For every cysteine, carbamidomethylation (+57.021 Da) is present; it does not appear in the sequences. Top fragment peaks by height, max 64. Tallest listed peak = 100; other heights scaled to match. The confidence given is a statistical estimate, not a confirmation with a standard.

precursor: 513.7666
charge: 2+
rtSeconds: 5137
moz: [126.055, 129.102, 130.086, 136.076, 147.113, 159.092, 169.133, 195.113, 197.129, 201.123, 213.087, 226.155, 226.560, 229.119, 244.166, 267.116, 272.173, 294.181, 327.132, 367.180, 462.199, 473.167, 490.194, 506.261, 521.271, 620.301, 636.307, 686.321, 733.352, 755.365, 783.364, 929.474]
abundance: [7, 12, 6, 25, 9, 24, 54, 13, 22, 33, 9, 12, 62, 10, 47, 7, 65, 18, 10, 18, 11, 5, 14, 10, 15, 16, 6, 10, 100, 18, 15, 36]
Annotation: 147.113 y1 +K, 244.166 y2 +P, 521.271 y4 +NY, 636.307 y5 +D, 733.352 y6 +P, 367.180 y6(2+), 929.474 y8 +PV, 195.113 b2 +PP, 294.181 b3 +V, 506.261 b5 +PD, 620.301 b6 +N, 783.364 b7 +Y, 129.102 y1-H2O, 130.086 y1-NH3, 226.155 y2-H2O, 169.133 internal PV-CO, 197.129 internal PV, 213.087 internal PD, 327.132 internal PDN, 490.194 internal PDNY, 136.076 imm Y
Likeliest peptide: PPVPDNYPK
Est. probability: 99%
Other possibilities: -
Modifications: none; Precursor error: +0.4 ppm; Matched intensity: 65%; Backbone bonds with an ion: 8 of 8; Termini: one end was not made by the enzyme; Order taken from the database: none

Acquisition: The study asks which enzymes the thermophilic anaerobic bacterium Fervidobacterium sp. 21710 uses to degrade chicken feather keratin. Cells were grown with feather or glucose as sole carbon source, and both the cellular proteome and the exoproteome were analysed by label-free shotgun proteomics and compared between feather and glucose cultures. Proteins extracted by bead-beating, short SDS-PAGE migration, single band excised, cysteines alkylated, trypsin digestion; peptides analysed on Orbitrap Exploris 480 in data-dependent mode; spectral counting. Sample conditions: organism: Fervidobacterium sp; strain: DSM 21710; genome: CP126500. The digesting enzyme was trypsin. Measured on Orbitrap Exploris 480.